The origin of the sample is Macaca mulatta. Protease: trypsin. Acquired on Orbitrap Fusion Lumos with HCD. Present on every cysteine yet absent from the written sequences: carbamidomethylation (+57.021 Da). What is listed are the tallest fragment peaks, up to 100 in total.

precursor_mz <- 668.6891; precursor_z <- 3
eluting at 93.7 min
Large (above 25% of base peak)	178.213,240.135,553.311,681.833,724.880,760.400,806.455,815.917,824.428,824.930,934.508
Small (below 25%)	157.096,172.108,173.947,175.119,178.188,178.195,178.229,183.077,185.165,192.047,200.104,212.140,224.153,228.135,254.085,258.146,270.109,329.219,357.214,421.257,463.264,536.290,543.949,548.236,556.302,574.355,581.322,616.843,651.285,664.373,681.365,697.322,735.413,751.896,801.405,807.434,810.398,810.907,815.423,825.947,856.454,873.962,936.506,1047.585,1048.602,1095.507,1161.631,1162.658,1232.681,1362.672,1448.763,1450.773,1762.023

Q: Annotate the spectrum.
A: 172.108: QA-CO internal | 175.119: y1+ | 200.104: QA internal | 228.135: VQ internal | 240.135: b3-H2O+ | 258.146: b3+ | 329.219: a4+ | 357.214: b4+ | 421.257: y3+ | 536.290: y4+ | 581.322: y10++ | 616.843: y11++ | 664.373: y5+ | 681.365: y12++ | 724.880: y13++ | 735.413: y6+ | 760.400: y14++ | 806.455: y7+ | 815.423: y15-H2O++ | 815.917: y15-NH3++ | 824.428: y15++ | 824.930: y15++ isotope | 873.962: y16++ | 934.508: y8+ | 1047.585: y9+ | 1161.631: y10+ | 1232.681: y11+ | 1448.763: y13+ | 1450.773: b15-H2O+

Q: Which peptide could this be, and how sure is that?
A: GSLVQASEANLQAAKDFVR (near certain, 99%)

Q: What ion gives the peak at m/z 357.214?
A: m/z 357.214 is labelled b4+, which refers to the first 4 residues (GSLV), charge 1+.

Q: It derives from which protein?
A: Inter-alpha-trypsin inhibitor heavy chain H1 (ITIH1, F7GAT9), residues 342 to 360 (other genes whose proteins hold it: 1).

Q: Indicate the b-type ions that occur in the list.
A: b3 and b4.